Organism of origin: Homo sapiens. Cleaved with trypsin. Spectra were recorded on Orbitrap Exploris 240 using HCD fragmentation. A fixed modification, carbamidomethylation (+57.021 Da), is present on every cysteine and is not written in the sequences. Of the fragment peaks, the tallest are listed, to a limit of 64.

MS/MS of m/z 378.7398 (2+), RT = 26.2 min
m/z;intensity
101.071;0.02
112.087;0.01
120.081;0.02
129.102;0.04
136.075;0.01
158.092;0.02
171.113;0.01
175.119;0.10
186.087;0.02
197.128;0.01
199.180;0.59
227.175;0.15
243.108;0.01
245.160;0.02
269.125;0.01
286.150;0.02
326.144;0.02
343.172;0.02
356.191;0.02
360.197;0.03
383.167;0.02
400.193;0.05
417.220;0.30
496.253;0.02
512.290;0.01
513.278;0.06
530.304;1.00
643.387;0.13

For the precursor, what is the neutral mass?
The value is 755.465 Da, the product of (m/z − 1.00728) and 2.

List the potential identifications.
1. LLLNGAR	98%

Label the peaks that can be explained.
y5 (530.30), a2 (199.18), y4 (417.22), b2 (227.18), y6 (643.39), y1 (175.12), y5-17 (513.28), y4-17 (400.19), y1-17 (158.09), internal LNGA (356.19), y3-17 (286.15), internal NGA (243.11), immonium R-17 (112.09)

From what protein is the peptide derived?
E3 ubiquitin-protein ligase HUWE1 (HUWE1, Q7Z6Z7), residues 3622 to 3628.

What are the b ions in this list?
b2.